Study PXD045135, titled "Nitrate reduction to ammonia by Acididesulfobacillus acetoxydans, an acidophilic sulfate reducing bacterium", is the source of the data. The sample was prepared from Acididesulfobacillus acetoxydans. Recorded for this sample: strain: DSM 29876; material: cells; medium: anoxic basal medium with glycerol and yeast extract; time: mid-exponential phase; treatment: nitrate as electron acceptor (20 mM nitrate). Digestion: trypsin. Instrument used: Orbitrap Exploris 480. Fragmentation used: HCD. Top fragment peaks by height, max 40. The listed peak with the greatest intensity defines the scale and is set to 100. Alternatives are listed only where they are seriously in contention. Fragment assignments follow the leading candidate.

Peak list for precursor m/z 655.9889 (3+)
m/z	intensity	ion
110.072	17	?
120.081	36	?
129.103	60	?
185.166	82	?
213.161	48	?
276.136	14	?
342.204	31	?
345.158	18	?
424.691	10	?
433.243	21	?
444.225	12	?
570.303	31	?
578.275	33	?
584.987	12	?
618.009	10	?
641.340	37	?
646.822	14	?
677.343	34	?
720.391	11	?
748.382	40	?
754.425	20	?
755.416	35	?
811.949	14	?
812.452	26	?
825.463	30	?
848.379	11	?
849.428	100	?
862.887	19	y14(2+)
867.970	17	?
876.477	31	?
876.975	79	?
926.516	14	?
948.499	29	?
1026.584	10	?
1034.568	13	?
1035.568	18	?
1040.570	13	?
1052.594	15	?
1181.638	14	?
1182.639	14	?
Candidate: IKYLDELDEEDNADKR [tentative, 60%]
Apparently also in the isolation window: LVEIAEKEGAVAIAHGATGK (3+), giving b2 213.161, b3 342.204, y5 433.243, y6 570.303, y7 641.340, y8 754.425, y9 825.463